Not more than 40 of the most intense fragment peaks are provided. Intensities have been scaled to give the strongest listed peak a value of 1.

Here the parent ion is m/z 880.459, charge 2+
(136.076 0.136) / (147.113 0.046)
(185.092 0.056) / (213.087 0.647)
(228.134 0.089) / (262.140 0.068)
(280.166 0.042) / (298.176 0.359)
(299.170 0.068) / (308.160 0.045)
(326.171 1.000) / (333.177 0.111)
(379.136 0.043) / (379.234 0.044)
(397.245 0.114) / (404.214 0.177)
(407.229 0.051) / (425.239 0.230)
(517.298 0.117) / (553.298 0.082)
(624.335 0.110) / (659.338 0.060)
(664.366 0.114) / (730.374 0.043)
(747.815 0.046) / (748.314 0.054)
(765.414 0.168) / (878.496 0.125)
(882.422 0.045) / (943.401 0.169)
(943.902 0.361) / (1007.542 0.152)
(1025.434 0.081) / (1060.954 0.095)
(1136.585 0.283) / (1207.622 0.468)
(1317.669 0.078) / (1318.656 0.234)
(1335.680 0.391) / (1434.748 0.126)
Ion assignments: 147.113 is y1, 185.092 is a2, 213.087 is b2, 228.134 is internal-VQ, 262.140 is y2, 298.176 is a3, 299.170 is internal-VQA, 308.160 is b3-18, 326.171 is b3, 333.177 is y3, 397.245 is a4, 404.214 is y4, 407.229 is b4-18, 425.239 is b4, 517.298 is y5, 553.298 is b5, 624.335 is b6, 659.338 is y12-18^2+, 664.366 is y6, 765.414 is y7, 878.496 is y8, 882.422 is b8, 1007.542 is y9, 1136.585 is y10, 1207.622 is y11, 1317.669 is y12-18, 1318.656 is y12-17, 1335.680 is y12, 1434.748 is y13
Hits:
1. [Delta:H(2)C(2)]-EGLVQAEELTFLAADK [0.90]
Theoretical neutral mass: 1758.9040 Da
Cleavages seen: 14 of 15
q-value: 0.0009
Protein's organism: Synechocystis sp.
Measured neutral mass: 1758.903 Da

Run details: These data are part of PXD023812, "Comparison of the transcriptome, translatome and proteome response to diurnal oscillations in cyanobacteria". The sample analysed here came from Synechocystis sp. PCC 6803 substr. GT-I. The sample: strain: PCC 6803 substrain GT-I; material: cells; medium: BG-11; setting: turbidostat photobioreactor, artificial day-night light regime, 7% CO2. Digestion of the proteins employed trypsin. The instrument was Q Exactive HF, and the fragmentation method was HCD.